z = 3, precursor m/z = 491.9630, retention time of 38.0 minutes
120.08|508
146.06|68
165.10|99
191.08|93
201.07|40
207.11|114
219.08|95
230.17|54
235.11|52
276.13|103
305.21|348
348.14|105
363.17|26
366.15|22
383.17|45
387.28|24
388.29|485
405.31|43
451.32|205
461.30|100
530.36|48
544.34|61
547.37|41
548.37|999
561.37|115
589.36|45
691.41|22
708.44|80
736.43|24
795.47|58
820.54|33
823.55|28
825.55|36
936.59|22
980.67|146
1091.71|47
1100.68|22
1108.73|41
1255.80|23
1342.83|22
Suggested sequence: MSFQK(+304.21)PK(+304.21) [99%]
Elemental formula: C55[13C]14H114N12[15N]4O16S
Mass error: +0.1 ppm
Matched intensity: 72%
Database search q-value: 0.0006
Precursor neutral mass: 1472.867 Da
Order taken from the database: none
Assigned peaks: 120.08 (imm F) | 191.08 (a2) | 201.07 (b2-H2O) | 207.11 (internal SF-CO) | 219.08 (b2) | 235.11 (internal SF) | 276.13 (internal FQ) | 305.21 (intact tag) | 348.14 (b3-H2O) | 363.17 (internal SFQ) | 366.15 (b3) | 451.32 (y1) | 530.36 (y2-H2O) | 548.37 (y2) | 561.37 (internal QK(+304.21)) | 708.44 (internal FQK(+304.21)) | 795.47 (internal SFQK(+304.21)) | 980.67 (y3) | 1091.71 (y4-NH3) | 1108.73 (y4) | 1255.80 (y5) | 1342.83 (y6)

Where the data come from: Species sampled: Rattus norvegicus. The protease used was trypsin. The experiment used Q Exactive HF as its mass spectrometer.